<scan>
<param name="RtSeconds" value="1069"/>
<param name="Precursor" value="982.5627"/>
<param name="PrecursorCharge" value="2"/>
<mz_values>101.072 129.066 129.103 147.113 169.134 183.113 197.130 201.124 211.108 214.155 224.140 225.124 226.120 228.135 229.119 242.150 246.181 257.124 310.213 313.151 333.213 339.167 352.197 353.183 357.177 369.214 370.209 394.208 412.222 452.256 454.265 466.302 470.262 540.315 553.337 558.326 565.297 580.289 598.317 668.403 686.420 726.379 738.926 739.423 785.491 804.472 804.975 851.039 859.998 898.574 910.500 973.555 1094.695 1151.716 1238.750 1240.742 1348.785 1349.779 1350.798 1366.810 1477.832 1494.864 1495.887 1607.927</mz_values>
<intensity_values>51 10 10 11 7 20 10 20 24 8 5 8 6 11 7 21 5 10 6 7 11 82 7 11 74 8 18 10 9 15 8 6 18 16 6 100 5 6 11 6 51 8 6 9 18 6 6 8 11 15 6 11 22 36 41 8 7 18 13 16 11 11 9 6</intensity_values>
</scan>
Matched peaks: imm. Q at 101.072, int(GA) at 129.066, y1-H2O at 129.103, y1 at 147.113, int(PV-CO) at 169.134, int(PV) at 197.130, a2 at 201.124, b2-H2O at 211.108, int(QL-CO) at 214.155, int(PGA) at 226.120, int(VQ) at 228.135, b2 at 229.119, int(QL) at 242.150, y2 at 246.181, int(QQ) at 257.124, int(PVL) at 310.213, int(PGAS) at 313.151, y3 at 333.213, b3-H2O at 339.167, b3 at 357.177, int(QLQ) at 370.209, int(PGASV) at 412.222, b4 at 470.262, y6-H2O at 540.315, y6 at 558.326, b5 at 598.317, y7 at 686.420, b6 at 726.379, y15-H2O++ at 738.926, y15-NH3++ at 739.423, y8 at 785.491, y16++ at 804.472, y16++ iso1 at 804.975, y17-NH3++ at 859.998, y9 at 898.574, p-H2O++ at 973.555, y11 at 1094.695, y12 at 1151.716, y13 at 1238.750, y14-H2O at 1348.785, y14-NH3 at 1349.779, y14 at 1366.810, y15-NH3 at 1477.832, y15 at 1494.864
Peptide: EVQLQQSGPVLVKPGASVK - 0.99
Modified residues: none; Chemical formula: C87H150N24O27; Calculated mass: 1963.1102 Da; Precursor mass error: +0.3 ppm; Cleavages seen: 14 of 18; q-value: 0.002; Specificity: one end was not made by the enzyme; Order not fixed by the main ion series: E1-V2, P9-V10, P14-A16

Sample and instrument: The protease used was trypsin. The fragmentation method was HCD, and the measurements were made on Q Exactive HF.